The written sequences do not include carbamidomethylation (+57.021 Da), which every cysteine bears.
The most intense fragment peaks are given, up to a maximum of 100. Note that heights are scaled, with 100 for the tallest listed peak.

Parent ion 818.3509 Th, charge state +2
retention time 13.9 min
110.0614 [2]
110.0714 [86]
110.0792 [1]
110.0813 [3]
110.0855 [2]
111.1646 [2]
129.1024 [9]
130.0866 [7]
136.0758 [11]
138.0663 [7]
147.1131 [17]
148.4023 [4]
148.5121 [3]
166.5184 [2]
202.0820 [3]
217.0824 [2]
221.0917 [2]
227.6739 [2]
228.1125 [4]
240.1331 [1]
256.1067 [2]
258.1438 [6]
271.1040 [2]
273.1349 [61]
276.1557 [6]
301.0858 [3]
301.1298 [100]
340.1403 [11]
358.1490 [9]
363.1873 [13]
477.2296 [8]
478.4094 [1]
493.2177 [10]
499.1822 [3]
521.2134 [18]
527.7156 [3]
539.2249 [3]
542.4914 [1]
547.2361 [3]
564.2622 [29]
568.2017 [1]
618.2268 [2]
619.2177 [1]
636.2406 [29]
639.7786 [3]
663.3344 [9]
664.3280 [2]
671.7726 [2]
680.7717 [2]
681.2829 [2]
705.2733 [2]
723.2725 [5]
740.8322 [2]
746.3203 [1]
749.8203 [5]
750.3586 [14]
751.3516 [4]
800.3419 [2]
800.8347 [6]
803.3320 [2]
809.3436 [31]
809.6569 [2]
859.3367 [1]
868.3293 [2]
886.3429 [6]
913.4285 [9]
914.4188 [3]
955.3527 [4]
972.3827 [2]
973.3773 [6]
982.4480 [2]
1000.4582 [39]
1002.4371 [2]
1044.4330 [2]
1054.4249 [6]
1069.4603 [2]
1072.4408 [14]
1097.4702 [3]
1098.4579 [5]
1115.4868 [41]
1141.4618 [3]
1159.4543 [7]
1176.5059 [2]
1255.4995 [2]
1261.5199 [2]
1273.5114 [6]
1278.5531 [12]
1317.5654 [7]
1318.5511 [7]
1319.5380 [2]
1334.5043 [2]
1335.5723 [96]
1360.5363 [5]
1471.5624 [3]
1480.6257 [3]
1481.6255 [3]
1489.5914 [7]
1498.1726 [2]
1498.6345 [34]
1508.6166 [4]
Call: HYGYN(+0.98)SYSVSNSEK - 0.99
Calculated mass: 1634.6849 Da; Precursor mass error: +1.4 ppm; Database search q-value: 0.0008; Protein match: Cathepsin B (CTSB, P07858); Species: Homo sapiens
Peak labels: 110.0714 (immonium H), 129.1024 (y1-H2O+), 130.0866 (y1-NH3+), 136.0758 (immonium Y), 147.1131 (y1+), 202.0820 (internal SN), 217.0824 (internal SE), 221.0917 (internal YG), 258.1438 (y2-H2O+), 273.1349 (a2+), 276.1557 (y2+), 301.1298 (b2+), 340.1403 (b3-H2O+), 358.1490 (b3+), 363.1873 (y3+), 477.2296 (y4+), 493.2177 (a4+), 499.1822 (internal YGYN(+0.98)), 521.2134 (b4+), 527.7156 (b9-H2O++), 547.2361 (y5-NH3+), 564.2622 (y5+), 618.2268 (b5-H2O+), 619.2177 (b5-NH3+), 636.2406 (b5+), 639.7786 (y11++), 663.3344 (y6+), 671.7726 (b12-H2O++), 680.7717 (b12++), 723.2725 (b6+), 749.8203 (y13++), 750.3586 (y7+), 809.3436 (prec-H2O++), 868.3293 (b7-H2O+), 886.3429 (b7+), 913.4285 (y8+), 955.3527 (b8-H2O+), 973.3773 (b8+), 982.4480 (y9-H2O+), 1000.4582 (y9+), 1054.4249 (b9-H2O+), 1072.4408 (b9+), 1097.4702 (y10-H2O+), 1098.4579 (y10-NH3+), 1115.4868 (y10+), 1141.4618 (b10-H2O+), 1255.4995 (b11-H2O+), 1261.5199 (y11-NH3+), 1273.5114 (b11+), 1278.5531 (y11+), 1317.5654 (y12-H2O+), 1318.5511 (y12-NH3+), 1335.5723 (y12+), 1360.5363 (b12+), 1471.5624 (b13-H2O+), 1480.6257 (y13-H2O+), 1481.6255 (y13-H2O+ isotope), 1489.5914 (b13+), 1498.6345 (y13+)

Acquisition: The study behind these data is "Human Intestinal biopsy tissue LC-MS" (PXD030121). The biological source of the sample is Homo sapiens. Digested with trypsin. Run on Orbitrap Exploris 480, fragmented with HCD.